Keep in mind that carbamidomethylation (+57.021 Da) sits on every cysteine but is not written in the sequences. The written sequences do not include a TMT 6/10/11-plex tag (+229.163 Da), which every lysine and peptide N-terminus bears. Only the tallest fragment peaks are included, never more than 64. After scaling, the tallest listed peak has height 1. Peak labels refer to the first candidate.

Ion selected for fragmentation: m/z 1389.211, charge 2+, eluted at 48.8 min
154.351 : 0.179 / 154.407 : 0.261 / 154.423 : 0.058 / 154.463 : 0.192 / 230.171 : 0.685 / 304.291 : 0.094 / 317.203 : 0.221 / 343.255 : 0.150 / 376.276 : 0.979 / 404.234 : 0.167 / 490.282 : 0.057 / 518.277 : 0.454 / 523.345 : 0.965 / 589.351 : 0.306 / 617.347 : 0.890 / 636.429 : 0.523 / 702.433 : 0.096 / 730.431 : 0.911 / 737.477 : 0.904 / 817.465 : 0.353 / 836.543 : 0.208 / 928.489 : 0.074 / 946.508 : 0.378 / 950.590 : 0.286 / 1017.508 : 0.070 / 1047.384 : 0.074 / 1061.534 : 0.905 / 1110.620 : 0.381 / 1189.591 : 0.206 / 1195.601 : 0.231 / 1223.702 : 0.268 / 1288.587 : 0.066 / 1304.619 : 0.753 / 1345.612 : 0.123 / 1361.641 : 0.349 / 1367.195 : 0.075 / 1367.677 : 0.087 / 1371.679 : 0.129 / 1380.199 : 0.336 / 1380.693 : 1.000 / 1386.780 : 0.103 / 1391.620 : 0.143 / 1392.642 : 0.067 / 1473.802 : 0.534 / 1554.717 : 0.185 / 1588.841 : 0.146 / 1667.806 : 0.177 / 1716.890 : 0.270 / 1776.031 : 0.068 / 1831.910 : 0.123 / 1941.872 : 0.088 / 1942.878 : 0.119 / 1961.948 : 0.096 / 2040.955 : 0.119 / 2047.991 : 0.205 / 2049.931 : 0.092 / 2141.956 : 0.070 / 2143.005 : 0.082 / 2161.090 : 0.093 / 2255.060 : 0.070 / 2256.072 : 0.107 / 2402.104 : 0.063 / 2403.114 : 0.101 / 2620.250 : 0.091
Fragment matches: y1 376.28 | y2 523.35 | y3 636.43 | y4 737.48 | y5 836.54 | y6 950.59 | y7 1110.62 | y8 1223.70 | y9 1386.78 | y10 1473.80 | y11 1588.84 | y12 1716.89 | y13 1831.91 | y15 2047.99 | y16 2161.09 | b1 317.20 | b2 404.23 | b3 518.28 | b4 617.35 | b5 730.43 | b6 817.47 | b7 946.51 | b8 1061.53 | b9 1189.59 | b10 1304.62 | b12 1554.72 | b13 1667.81 | b15 1941.87 | b16 2040.96 | b18 2255.06 | b7-H2O 928.49 | a3 490.28 | a4 589.35 | a5 702.43 | p-H2O++ 1380.20 | p-NH3++ 1380.69 | cleaved tag 230.17 | b15 isotope 1942.88 | b18 isotope 2256.07
Proposed sequence: SSNVLSEDQDSYLCNVTLFK (confidence 99%)
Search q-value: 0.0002

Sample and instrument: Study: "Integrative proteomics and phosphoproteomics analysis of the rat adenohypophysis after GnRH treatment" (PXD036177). Origin (species): Rattus norvegicus. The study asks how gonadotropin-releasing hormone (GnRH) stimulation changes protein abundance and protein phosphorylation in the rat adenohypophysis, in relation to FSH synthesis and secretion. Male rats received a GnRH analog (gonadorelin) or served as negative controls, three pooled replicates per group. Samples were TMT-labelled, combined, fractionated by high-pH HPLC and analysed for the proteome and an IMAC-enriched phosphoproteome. The sample: material: adenohypophysis; multiplexed conditions: negative control and GnRH (gonadorelin) treated. Enzymatic digestion was performed using trypsin. Instrument and fragmentation method: Q Exactive HF, HCD.